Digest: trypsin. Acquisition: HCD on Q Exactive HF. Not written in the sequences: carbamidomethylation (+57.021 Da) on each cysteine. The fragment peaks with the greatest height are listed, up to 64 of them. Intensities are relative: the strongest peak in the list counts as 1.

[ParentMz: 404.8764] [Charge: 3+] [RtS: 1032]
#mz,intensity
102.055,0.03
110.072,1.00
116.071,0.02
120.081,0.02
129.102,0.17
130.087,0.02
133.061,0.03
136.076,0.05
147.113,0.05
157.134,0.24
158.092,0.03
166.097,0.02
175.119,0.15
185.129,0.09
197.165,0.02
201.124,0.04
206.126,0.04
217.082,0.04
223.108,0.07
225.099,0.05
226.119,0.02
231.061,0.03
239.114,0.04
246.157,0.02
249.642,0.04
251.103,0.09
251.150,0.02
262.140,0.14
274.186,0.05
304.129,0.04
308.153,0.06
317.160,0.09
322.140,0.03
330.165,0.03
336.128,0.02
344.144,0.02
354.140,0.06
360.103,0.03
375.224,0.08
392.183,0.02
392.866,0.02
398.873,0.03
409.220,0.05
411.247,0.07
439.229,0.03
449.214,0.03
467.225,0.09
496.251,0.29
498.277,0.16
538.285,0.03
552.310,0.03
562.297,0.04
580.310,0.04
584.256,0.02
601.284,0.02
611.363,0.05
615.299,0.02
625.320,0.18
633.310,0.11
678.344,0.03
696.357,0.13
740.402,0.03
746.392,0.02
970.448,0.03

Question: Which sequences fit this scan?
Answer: HTDLLHSYAR
Conf.: confident, 99%

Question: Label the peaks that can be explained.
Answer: [(175.119, "y1"), (246.157, "y2"), (409.220, "y3"), (496.251, "y4"), (633.310, "y5"), (317.160, "y5^2+"), (746.392, "y6"), (538.285, "y9^2+"), (239.114, "b2"), (354.140, "b3"), (467.225, "b4"), (580.310, "b5"), (158.092, "y1-NH3"), (615.299, "y5-H2O"), (308.153, "y5-H2O^2+"), (336.128, "b3-H2O"), (449.214, "b4-H2O"), (562.297, "b5-H2O"), (439.229, "a4"), (552.310, "a5"), (398.873, "precursor-H2O^3+"), (217.082, "int. TD"), (223.108, "int. SY-CO"), (225.099, "int. HS"), (251.103, "int. SY"), (251.150, "int. LH"), (304.129, "int. SYA-H2O"), (322.140, "int. SYA"), (330.165, "int. TDL"), (110.072, "H immonium"), (136.076, "Y immonium")]

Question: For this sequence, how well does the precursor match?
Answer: The calculated value is m/z 404.8755, and the resulting error is +2.2 ppm.